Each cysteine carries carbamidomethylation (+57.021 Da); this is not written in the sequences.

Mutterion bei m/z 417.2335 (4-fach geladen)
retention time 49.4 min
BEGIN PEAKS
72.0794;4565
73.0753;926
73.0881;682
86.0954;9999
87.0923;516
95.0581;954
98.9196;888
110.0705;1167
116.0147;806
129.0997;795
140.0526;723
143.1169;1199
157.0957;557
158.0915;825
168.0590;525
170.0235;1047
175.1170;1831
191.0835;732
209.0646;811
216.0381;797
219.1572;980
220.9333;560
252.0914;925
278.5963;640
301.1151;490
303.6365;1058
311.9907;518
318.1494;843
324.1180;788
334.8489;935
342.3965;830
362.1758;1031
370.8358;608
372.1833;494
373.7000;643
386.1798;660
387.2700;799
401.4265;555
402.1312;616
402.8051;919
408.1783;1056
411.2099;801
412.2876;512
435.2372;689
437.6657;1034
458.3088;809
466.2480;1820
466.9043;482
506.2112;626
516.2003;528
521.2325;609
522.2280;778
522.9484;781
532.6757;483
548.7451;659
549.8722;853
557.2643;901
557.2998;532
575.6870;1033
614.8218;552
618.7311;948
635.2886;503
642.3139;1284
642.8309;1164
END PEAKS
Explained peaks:
175.1170 y1 +R
635.2886 y5
318.1494 y5(2+)
557.2643 y10(2+)
642.3139 y12(2+) +GL
466.2480 y13(3+) +I
522.9484 y15(3+) +GI
157.0957 b2 +VG
158.0915 y1-17
548.7451 y10-17(2+)
129.0997 a2
72.0794 imm(V)
86.0954 imm(L/I)
110.0705 imm(H)
Candidates, best first:
* VGIIGLGNIGHHHADR | high
Molecular formula: C72H116N26O20
Theoretical neutral mass: 1664.8859 Da
Precursor error: +11.4 ppm
Backbone bonds with an ion: 7 of 15
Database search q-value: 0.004
Neutral mass: 1664.905 Da

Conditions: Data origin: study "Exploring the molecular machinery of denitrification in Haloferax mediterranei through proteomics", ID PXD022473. The sample analysed here came from Haloferax mediterranei ATCC 33500. Sample conditions: strain: R-4 (ATCC 33500); material: membrane fraction (detergent micelles); genotype: wild type; treatment: anaerobic with 50 mM nitrate (denitrifying); time: 6 days anaerobic incubation; medium: 20% salt water with 0.5% yeast extract; extract: Triton X-100 solubilised membrane proteins; method: reversed-phase peptide LC, positive ESI QTOF, Auto MS/MS. enzyme=trypsin. The spectra were recorded with CID fragmentation.